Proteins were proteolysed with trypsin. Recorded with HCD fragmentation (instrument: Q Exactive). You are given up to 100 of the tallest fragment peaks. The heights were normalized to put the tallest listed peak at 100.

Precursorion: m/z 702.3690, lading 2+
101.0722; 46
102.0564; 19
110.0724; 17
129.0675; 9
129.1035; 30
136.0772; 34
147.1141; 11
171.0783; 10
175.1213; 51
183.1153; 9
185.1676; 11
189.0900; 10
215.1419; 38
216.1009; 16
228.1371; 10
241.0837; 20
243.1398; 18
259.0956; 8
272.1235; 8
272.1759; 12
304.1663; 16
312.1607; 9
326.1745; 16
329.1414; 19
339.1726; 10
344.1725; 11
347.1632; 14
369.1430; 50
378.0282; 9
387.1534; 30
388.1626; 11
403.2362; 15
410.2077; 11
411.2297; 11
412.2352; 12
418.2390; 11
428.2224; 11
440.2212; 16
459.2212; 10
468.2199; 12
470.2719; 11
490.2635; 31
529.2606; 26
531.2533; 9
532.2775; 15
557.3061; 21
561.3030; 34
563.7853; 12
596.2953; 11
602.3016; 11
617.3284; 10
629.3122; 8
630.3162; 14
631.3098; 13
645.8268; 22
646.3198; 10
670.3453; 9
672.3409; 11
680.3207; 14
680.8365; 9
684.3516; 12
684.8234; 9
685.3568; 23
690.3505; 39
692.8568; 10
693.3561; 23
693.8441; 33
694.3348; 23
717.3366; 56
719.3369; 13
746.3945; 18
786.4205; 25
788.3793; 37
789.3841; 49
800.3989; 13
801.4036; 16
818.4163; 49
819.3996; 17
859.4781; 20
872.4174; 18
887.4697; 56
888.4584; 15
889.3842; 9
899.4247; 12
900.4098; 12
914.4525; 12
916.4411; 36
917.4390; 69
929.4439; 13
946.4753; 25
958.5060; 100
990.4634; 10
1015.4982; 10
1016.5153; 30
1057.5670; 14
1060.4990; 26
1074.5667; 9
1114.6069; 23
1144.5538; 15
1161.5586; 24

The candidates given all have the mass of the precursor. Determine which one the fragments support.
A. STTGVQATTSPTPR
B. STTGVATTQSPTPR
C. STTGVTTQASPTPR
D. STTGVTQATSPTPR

Choice B (STTGVATTQSPTPR). b and y ions matched in the spectrum: 8 for A, 11 for B, 8 for C and 8 for D.

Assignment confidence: 0.99
Interpreted peaks: 175.1213 [y1], 272.1759 [y2], 470.2719 [y4], 557.3061 [y5], 685.3568 [y6], 786.4205 [y7], 887.4697 [y8], 958.5060 [y9], 1057.5670 [y10], 1114.6069 [y11], 189.0900 [b2], 347.1632 [b4], 171.0783 [b2-18], 272.1235 [b3-18], 428.2224 [b5-18], 916.4411 [b10-18], 917.4390 [b10-17], 693.3561 [parent-18(2+)], 693.8441 [parent-17(2+)], 228.1371 [int. GVA], 101.0722 [immonium Q]